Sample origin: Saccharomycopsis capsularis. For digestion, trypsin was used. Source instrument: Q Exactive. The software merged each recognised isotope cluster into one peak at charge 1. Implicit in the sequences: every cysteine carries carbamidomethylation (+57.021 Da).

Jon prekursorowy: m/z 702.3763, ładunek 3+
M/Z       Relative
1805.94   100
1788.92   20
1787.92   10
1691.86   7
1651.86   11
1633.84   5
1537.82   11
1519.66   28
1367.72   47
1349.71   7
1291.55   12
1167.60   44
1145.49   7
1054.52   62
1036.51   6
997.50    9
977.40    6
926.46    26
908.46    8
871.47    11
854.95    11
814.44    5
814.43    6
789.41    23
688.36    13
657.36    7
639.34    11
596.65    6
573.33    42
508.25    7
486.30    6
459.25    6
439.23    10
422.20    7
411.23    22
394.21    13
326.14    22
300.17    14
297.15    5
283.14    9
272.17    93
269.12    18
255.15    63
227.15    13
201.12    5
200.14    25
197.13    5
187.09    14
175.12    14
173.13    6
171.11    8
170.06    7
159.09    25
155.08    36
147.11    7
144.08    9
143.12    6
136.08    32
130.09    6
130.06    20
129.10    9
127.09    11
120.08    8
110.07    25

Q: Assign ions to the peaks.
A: 110.07 -> imm(H); 127.09 -> int. PG-CO; 143.12 -> int. GI-CO; 155.08 -> int. PG; 159.09 -> imm(W); 171.11 -> int. GI; 173.13 -> int. IS-CO; 175.12 -> y1; 201.12 -> int. IS; 269.12 -> int. PGN; 272.17 -> a2; 300.17 -> b2; 326.14 -> int. PGNG; 439.23 -> int. PGNGI; 486.30 -> y4; 573.33 -> y5; 688.36 -> y6; 789.41 -> y7; 854.95 -> y17^2; 908.46 -> y8-H2O; 926.46 -> y8; 997.50 -> y9; 1036.51 -> y10-H2O; 1054.52 -> y10; 1167.60 -> y11; 1349.71 -> y13-H2O; 1367.72 -> y13; 1537.82 -> y15; 1651.86 -> y16; 1691.86 -> y17-NH3; 1787.92 -> y18-H2O; 1788.92 -> y18-NH3; 1805.94 -> y18

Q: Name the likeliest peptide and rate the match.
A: {"WLPGNGISIIGAHTDSPTLR": "confident"}

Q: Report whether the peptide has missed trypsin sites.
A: Zero missed sites.

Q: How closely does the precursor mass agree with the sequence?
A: By calculation the m/z is 702.3761, which means an error of +0.3 ppm.

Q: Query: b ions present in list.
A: b2.

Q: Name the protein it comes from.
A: aspartyl aminopeptidase (DASC09_029420, A0AAV5QM44, Saccharomycopsis crataegensis), residues 158 to 177.